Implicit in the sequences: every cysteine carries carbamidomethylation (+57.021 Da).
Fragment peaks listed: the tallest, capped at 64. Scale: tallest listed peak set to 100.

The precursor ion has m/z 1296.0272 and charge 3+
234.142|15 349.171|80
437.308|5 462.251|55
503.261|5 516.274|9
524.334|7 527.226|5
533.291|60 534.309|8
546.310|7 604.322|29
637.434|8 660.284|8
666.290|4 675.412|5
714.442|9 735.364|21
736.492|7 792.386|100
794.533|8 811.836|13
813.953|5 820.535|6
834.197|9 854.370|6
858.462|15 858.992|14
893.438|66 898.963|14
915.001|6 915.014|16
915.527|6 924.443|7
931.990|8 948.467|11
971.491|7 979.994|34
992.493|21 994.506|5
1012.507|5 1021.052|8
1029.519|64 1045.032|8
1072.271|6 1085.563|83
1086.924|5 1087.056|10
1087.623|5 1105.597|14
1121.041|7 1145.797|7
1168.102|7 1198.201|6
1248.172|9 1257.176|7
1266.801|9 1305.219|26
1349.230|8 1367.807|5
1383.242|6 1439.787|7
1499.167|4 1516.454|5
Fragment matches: y(2) +SK at 234.142, y(3) +D at 349.171, y(4) +L at 462.251, y(5) +A at 533.291, y(6) +A at 604.322, y(7) +M at 735.364, y(8) +G at 792.386, y(9) +T at 893.438, y(10) +V at 992.493, y(11) +L at 1105.597, y(17)(2+) at 858.462, y(18)(2+) +L at 915.014, b(18)(2+) at 1085.563, y(5)-NH3 at 516.274, y(23)-H2O(2+) at 1198.201, b(4)-H2O at 527.226, int LPLI at 437.308
Sequence: YFSFPGELLMRMLQMLVLPLIISSLVTGMAALDSK with an M+1 precursor (very low)

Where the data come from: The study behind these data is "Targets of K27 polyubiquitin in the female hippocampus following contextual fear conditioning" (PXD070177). organism=Rattus norvegicus. Experimental condition: strain: Sprague-Dawley; material: dorsal hippocampus CA1; extract: K27 polyubiquitin immunoprecipitation; sex: female. Cleaved with trypsin. Mass spectrometer: Bruker Daltonics timsTOF series.